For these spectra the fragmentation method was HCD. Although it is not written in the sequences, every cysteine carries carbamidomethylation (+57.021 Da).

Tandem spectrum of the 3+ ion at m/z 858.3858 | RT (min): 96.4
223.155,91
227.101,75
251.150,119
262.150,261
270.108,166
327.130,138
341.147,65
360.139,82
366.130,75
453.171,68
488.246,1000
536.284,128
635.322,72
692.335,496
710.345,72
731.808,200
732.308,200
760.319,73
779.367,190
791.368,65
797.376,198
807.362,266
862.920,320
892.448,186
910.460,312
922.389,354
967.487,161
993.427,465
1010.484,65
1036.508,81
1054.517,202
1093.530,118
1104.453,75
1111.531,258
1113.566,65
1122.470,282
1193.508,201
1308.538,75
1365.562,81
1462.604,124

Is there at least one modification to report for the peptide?
None.

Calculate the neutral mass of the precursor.
Applying (m/z − 1.00728) × 3 yields 2572.136 Da.

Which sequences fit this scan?
HIGLDSSSIGSGPGDAEADDGFPESR (prob. 99%)

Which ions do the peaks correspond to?
262.150 -> y2; 488.246 -> y4; 692.335 -> y6; 807.362 -> y7; 922.389 -> y8; 993.427 -> y9; 1122.470 -> y10; 1193.508 -> y11; 1308.538 -> y12; 1365.562 -> y13; 1462.604 -> y14; 731.808 -> y14 2+; 760.319 -> y15 2+; 251.150 -> b2; 536.284 -> b5; 710.345 -> b7; 797.376 -> b8; 910.460 -> b9; 967.487 -> b10; 1054.517 -> b11; 1111.531 -> b12; 1104.453 -> y10-H2O; 779.367 -> b8-H2O; 892.448 -> b9-H2O; 1036.508 -> b11-H2O; 1093.530 -> b12-H2O; 223.155 -> a2; 227.101 -> internal-PE; 270.108 -> internal-PGD; 327.130 -> internal-GPGD; 341.147 -> internal-PGDA; 732.308 -> y14 2+ isotope

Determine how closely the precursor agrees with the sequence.
Calculated m/z: 858.3844; error: +1.6 ppm.